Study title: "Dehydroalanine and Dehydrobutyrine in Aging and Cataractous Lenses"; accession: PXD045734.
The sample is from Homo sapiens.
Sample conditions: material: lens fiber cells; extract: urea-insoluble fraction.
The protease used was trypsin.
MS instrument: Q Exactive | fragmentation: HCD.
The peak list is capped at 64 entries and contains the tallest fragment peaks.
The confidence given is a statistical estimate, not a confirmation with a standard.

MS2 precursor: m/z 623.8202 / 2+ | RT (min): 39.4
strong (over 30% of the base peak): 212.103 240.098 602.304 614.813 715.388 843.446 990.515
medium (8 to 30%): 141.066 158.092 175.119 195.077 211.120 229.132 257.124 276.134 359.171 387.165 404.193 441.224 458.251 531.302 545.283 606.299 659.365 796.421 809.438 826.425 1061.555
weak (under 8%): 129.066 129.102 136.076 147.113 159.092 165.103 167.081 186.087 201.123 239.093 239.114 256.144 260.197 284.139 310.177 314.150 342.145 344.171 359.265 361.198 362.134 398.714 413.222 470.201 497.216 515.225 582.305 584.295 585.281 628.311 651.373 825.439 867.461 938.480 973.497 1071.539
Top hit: [Carbamidomethyl]-QAFQIGSPWR (weak)
Interpreted peaks:
158.092	a_1
159.092	immonium W
175.119	y_1
186.087	b_1
229.132	a_2
239.114	b_2-18
240.098	b_2-17
256.144	int PW-28
257.124	b_2
276.134	int FQ
284.139	int PW
344.171	y_2-17
361.198	y_2
387.165	b_3-17
404.193	b_3
413.222	y_7-18^2
441.224	y_3-17
458.251	y_3
515.225	b_4-17
545.283	y_4
584.295	y_5-18
585.281	y_5-17
602.304	y_5
614.813	prec-18^2
628.311	b_5-17
715.388	y_6
825.439	y_7-18
826.425	y_7-17
843.446	y_7
973.497	y_8-17
990.515	y_8
1061.555	y_9